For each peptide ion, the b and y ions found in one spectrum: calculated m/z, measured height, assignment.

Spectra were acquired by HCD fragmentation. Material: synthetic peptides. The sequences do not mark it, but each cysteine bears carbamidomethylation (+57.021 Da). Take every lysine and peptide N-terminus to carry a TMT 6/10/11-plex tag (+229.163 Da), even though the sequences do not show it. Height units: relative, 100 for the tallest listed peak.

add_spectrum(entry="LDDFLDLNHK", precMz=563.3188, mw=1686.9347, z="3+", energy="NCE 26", moz=[257.171,314.192,343.254,370.734,376.276,428.248,458.281,484.790,513.335,558.324,573.308,615.838,627.378,656.840,673.351,720.377,740.462,833.461,855.489,948.488,1061.572,1175.615], i=[73,50,3,77,63,21,10,4,62,91,38,11,43,24,4,39,6,18,8,100,21,31], label=["y2++","y3++","b1+","y4++","y1+","y5++","b2+","y6++","y2+","y7++","b3+","y8++","y3+","b9++","y9++","b4+","y4+","b5+","y5+","b6+","b7+","b8+"])

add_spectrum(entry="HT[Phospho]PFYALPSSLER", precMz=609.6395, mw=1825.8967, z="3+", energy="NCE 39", moz=[175.119,274.625,323.152,344.685,367.229,396.686,417.246,478.217,504.278,513.736,548.243,591.310,688.362,792.364,801.446,872.484,955.428,1026.465,1035.547], i=[31,5,7,15,15,30,2,13,10,6,13,23,100,14,13,20,3,4,10], label=["y1+","b2++","b3++","y6++","b1+","b4++","y3+","b5++","y4+","b6++","b2+","y5+","y6+","b4+","y7+","y8+","b5+","b6+","y9+"])

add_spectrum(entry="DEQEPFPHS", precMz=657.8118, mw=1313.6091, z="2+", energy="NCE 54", moz=[243.109,340.162,345.197,474.240,584.283,602.298,713.325,731.341,828.394], i=[44,4,100,92,3,67,2,29,3], label=["y2+","y3+","b1+","b2+","y5+","b3+","y6+","b4+","b5+"])

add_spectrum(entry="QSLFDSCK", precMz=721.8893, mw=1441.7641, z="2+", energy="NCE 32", moz=[358.229,376.276,445.261,536.306,558.345,623.338,705.413,738.365,820.440,885.434,907.472,998.518,1067.503,1085.550], i=[52,23,32,14,30,100,19,28,80,36,8,17,8,58], label=["b1+","y1+","b2+","y2+","b3+","y3+","b4+","y4+","b5+","y5+","b6+","y6+","b7+","y7+"])

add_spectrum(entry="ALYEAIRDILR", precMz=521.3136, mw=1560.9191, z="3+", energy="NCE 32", moz=[175.119,288.203,301.207,336.711,393.253,401.287,414.291,428.772,493.293,516.314,523.813,574.825,577.355,581.327,631.367,637.869,672.415,694.411,706.397,777.434,890.518], i=[65,4,7,2,4,43,22,97,2,27,12,5,31,100,11,56,4,90,66,30,4], label=["y1+","y2+","b1+","y5++","y6++","y3+","b2+","y7++","y8++","y4+","b7++","y9++","b3+","b8++","y10++","b9++","y5+","b10++","b4+","b5+","b6+"])

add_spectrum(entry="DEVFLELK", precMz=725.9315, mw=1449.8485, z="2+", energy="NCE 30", moz=[345.197,376.276,474.240,489.360,573.308,618.402,720.377,731.486,833.461,878.555,962.503,977.623,1075.587,1106.666], i=[57,100,83,95,90,54,66,33,50,89,96,48,43,27], label=["b1+","y1+","b2+","y2+","b3+","y3+","b4+","y4+","b5+","y5+","b6+","y6+","b7+","y7+"])

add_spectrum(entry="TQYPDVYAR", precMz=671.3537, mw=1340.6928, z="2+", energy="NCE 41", moz=[175.119,246.156,312.161,331.218,409.219,459.276,508.288,622.340,720.367,834.419,883.431,933.488,1011.489,1096.551], i=[85,11,31,34,10,61,100,49,21,94,8,13,6,4], label=["y1+","y2+","y5++","b1+","y3+","b2+","y4+","b3+","y6+","b5+","y7+","b6+","y8+","b7+"])

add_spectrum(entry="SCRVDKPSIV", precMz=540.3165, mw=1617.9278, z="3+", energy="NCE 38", moz=[118.086,231.170,317.171,317.202,415.255,424.218,477.233,602.847,651.874,694.890,732.402,772.513,847.429,887.540], i=[4,9,11,3,7,100,3,5,3,3,73,21,10,5], label=["y1+","y2+","b3++","b1+","y4+","b5++","b2+","b6++","y9++","b8++","b4+","y5+","b5+","y6+"])

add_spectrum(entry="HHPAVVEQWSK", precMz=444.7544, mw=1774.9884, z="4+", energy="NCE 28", moz=[232.158,252.648,301.174,325.197,336.693,367.229,376.276,386.227,435.761,463.308,500.282,503.282,504.288,564.312,649.387,672.378,771.446,870.515,999.557], i=[8,4,4,3,48,12,51,71,41,100,47,2,27,25,12,3,4,2,2], label=["y2++","b2++","b3++","y3++","b4++","b1+","y1+","b5++","b6++","y2+","b7++","y6++","b2+","b8++","y3+","b4+","b5+","b6+","b7+"])

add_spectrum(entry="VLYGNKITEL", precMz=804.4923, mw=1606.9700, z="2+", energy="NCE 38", moz=[329.239,442.323,567.358,605.386,623.900,662.407,674.424,738.945,776.450,832.534,946.577,1003.599,1166.662,1279.746], i=[100,60,44,24,30,9,22,24,10,7,5,18,19,19], label=["b1+","b2+","b6++","b3+","b7++","b4+","b8++","b9++","b5+","y5+","y6+","y7+","y8+","y9+"])

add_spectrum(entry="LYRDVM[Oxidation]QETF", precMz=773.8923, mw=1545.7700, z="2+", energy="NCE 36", moz=[166.086,267.134,343.254,396.177,438.761,506.318,512.278,576.308,640.829,662.419,691.353,777.446,876.514,1023.549,1204.530,1280.651], i=[100,82,59,5,32,41,23,23,50,9,32,73,32,9,9,9], label=["y1+","y2+","b1+","y3+","b5++","b2+","b6++","b7++","b8++","b3+","b9++","b4+","b5+","b6+","y9+","b8+"])